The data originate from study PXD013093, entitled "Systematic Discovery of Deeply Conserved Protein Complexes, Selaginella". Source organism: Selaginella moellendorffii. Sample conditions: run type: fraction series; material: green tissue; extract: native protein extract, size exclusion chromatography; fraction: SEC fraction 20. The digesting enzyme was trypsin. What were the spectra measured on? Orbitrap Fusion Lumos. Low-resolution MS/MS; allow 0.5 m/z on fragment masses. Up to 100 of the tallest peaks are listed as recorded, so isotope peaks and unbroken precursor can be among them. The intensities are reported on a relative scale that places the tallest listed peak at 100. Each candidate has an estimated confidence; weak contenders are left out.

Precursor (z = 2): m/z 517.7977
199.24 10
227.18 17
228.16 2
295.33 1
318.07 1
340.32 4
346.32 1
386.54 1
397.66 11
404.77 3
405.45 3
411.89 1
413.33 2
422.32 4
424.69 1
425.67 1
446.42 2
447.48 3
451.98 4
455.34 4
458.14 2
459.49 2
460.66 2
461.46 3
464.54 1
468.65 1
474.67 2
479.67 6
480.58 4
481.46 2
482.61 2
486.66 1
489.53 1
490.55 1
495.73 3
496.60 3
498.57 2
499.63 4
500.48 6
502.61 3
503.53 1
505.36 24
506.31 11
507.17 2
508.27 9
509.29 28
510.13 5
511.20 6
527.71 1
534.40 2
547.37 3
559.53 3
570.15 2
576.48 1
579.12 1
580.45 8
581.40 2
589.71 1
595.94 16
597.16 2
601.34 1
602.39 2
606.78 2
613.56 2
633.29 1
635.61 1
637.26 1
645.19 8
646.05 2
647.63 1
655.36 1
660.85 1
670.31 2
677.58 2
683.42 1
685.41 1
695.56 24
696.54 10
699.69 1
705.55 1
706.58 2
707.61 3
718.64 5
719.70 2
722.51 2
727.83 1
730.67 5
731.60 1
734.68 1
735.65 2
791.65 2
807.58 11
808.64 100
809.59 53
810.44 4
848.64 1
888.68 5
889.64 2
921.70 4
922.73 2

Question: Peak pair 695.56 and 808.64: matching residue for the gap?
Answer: For a gap of 113.08, the match is leucine or isoleucine (L/I), with residue mass 113.08.

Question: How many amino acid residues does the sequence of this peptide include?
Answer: Residues: 9.

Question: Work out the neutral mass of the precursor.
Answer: The neutral mass is 1033.581 Da, from (m/z − 1.00728) × 2.

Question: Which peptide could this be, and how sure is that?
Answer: LLLDASFQK
Chance of being right: 99%

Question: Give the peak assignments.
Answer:
199.24	a2
227.18	b2
340.32	b3
404.77	y7++
422.32	y3
455.34	b4
461.46	y8++
508.27	b5-H2O
580.45	y5
581.40	y5 isotope
695.56	y6
696.54	y6 isotope
808.64	y7
809.59	y7 isotope
888.68	b8
889.64	b8 isotope
921.70	y8
922.73	y8 isotope

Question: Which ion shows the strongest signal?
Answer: m/z 808.64 is y7: the last 7 residues (LDASFQK), charge 1+.

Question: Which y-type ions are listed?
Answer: y3, y5, y6, y7 and y8.

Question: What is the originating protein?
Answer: Uncharacterized protein (SELMODRAFT_233951, D8SG17), residues 1260 to 1268.

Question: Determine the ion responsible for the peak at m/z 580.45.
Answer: The peak at m/z 580.45 is assigned to y5, which represents the last 5 residues (ASFQK), charge 1+.